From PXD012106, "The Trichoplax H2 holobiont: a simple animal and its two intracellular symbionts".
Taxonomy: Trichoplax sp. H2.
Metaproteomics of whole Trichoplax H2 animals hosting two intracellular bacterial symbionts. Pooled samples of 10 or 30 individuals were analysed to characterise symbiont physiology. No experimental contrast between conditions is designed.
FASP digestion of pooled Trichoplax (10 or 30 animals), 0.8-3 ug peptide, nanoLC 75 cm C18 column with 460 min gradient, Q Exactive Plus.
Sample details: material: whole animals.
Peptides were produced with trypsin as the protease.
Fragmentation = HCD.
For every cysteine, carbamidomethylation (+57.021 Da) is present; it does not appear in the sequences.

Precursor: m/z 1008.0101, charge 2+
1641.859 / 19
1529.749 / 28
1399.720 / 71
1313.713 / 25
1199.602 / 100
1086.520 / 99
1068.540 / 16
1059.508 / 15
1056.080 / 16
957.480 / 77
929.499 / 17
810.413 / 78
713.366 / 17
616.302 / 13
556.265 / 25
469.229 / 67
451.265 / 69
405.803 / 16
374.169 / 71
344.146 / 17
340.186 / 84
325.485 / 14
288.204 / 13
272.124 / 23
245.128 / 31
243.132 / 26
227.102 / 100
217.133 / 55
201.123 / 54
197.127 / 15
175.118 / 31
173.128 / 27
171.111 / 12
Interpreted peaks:
175.118: y1 +R
288.204: y2 +I
451.265: y3 +Y
713.366: y5 +FD
810.413: y6 +P
957.480: y7 +F
1086.520: y8 +E
1199.602: y9 +I
1399.720: y11 +SL
1641.859: y13 +LE
245.128: b2 +FP
374.169: b3 +E
616.302: b5 +LE
929.499: b8 +SLI
217.133: a2
173.128: internal-SL-CO
201.123: internal-SL
227.102: internal-PE
243.132: internal-EL
340.186: internal-PEL
469.229: internal-PELE
Peptide matches:
- FPELESLIEFPFDYIR, probability 99%
Mods: none; Formula: C98H139N19O27; Explained intensity: 83%; Cleavages seen: 11 of 15; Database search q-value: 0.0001; Protein match: U4/U6 small nuclear ribonucleoprotein Prp31 (TRIADDRAFT_20768, B3RML9); Protein positions: 127-142; Measured neutral mass: 2014.006 Da; Order not fixed by the main ion series: F1-P2, L4-E5, S6-L7, F12-D13